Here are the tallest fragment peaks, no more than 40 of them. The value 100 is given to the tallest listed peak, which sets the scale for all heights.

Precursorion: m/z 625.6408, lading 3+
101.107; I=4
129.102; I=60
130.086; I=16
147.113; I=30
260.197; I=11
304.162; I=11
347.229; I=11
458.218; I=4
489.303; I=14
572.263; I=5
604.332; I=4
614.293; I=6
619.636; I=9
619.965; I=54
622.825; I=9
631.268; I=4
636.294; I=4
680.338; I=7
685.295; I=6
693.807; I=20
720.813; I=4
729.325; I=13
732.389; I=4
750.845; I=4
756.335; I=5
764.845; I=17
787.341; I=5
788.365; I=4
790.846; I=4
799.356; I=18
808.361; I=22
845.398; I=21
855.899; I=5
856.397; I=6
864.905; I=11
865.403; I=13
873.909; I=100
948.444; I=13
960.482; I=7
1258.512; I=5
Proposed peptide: KGGGSEDRQPMQDAASLK
Certainty: firm
Could also be: n/a
Modified residues: none; Theoretical neutral mass: 1873.8952 Da; Error: +2.8 ppm; Cleavages seen: 12 of 17; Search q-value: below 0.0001; Protein match: Uncharacterized protein (Amuc_1129, B2UR70); Protein positions: 173-190; Taxon: Akkermansia muciniphila; Observed mass: 1873.901 Da; Residues whose order the peaks leave open: G3-E6, R8-Q9, P10-M11
Fragment matches: 147.113 -> y1 | 260.197 -> y2 | 347.229 -> y3 | 489.303 -> y5 | 604.332 -> y6 | 732.389 -> y7 | 960.482 -> y9 | 622.825 -> y11++ | 680.338 -> y12++ | 845.398 -> y16++ | 873.909 -> y17++ | 631.268 -> b7 | 458.218 -> b9++ | 572.263 -> b11++ | 636.294 -> b12++ | 693.807 -> b13++ | 729.325 -> b14++ | 764.845 -> b15++ | 808.361 -> b16++ | 864.905 -> b17++ | 129.102 -> y1-H2O | 130.086 -> y1-NH3 | 865.403 -> y17-NH3++ | 685.295 -> b13-NH3++ | 720.813 -> b14-NH3++ | 756.335 -> b15-NH3++ | 799.356 -> b16-H2O++ | 855.899 -> b17-H2O++ | 856.397 -> b17-NH3++ | 101.107 -> a1 | 619.636 -> precursor-H2O+++ | 619.965 -> precursor-NH3+++

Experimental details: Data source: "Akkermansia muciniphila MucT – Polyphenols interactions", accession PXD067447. Biological source: Akkermansia muciniphila ATCC BAA-835. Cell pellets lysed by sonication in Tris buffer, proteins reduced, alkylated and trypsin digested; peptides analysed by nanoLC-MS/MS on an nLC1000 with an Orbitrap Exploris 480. The sample: strain: MucT (ATCC BAA-835); material: cells; medium: basal medium; treatment: vehicle control; time: 12 h. Proteolysis was carried out with trypsin. The spectra come from Orbitrap Exploris 480, and fragmentation was by HCD.